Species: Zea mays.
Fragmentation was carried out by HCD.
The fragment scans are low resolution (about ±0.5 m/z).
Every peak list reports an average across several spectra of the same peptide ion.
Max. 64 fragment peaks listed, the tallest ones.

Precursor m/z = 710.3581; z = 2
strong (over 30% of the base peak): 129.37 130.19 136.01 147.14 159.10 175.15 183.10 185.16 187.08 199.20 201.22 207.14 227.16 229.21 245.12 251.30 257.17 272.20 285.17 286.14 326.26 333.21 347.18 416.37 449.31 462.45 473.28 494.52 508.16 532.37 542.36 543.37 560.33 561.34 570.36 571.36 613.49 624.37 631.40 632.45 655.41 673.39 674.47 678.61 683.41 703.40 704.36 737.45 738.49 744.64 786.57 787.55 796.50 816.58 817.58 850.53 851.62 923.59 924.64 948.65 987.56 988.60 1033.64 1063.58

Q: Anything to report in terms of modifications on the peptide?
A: Yes, this peptide carries oxidation on M10.

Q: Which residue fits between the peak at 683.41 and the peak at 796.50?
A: The gap equals 113.09 and corresponds to leucine or isoleucine (L/I), which has a residue mass of 113.08.

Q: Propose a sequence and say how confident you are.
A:
  ADVFHILSGM[Oxidation]WK (0.99)

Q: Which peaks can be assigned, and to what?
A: y1 = 147.14, b2 = 187.08, b3 = 286.14, y2 = 333.21, y8(2+) = 494.52, b5 = 570.36, y5 = 624.37, b6 = 683.41, y6 = 737.45, y6 13C = 738.49, b7 = 796.50, y7 = 850.53, y8 = 987.56, y8 13C = 988.60

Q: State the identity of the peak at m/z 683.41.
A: The signal at m/z 683.41 is annotated b6: the first 6 residues (ADVFHI), charge 1+.

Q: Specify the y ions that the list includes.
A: y1, y2, y5, y6, y7 and y8.